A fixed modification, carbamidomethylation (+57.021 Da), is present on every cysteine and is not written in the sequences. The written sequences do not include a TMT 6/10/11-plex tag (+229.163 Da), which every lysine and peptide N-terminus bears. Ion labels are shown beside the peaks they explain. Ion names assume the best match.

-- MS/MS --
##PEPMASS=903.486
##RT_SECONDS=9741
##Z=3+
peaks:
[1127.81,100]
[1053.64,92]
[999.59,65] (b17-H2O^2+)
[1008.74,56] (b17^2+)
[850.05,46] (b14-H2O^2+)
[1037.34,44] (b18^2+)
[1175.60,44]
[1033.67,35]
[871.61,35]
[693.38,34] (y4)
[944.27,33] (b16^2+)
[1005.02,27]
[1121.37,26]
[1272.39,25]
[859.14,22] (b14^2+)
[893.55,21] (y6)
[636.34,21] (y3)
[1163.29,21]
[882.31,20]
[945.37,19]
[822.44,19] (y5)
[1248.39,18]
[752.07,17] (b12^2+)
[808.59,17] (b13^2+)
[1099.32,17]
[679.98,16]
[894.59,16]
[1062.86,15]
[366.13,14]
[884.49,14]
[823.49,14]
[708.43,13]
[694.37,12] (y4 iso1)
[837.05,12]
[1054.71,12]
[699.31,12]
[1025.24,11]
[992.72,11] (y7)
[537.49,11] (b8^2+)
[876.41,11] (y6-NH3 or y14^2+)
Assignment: LSISGRDDNSVELTVAEGPYK
Estimated probability: 90%
Modifications: only the fixed ones; Intensity explained: 41%; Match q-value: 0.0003; Taxon: Rattus norvegicus; Order taken from the database: L1-D8, N9-E12, P19-K21

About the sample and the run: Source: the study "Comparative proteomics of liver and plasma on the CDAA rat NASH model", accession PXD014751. Biological source: Rattus norvegicus. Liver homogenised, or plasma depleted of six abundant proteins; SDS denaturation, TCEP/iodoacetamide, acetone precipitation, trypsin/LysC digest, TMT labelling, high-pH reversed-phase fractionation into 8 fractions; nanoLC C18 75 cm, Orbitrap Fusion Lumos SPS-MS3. Sample details: strain: Han Wistar (RjHan:WI); time: 12 weeks on diet; diet: CDAA and CSAA animals mixed in one TMT plex. Enzymatic digestion was performed using trypsin. Instrument = Orbitrap Fusion Lumos; fragmentation = CID. Low-resolution MS/MS; allow 0.5 m/z on fragment masses.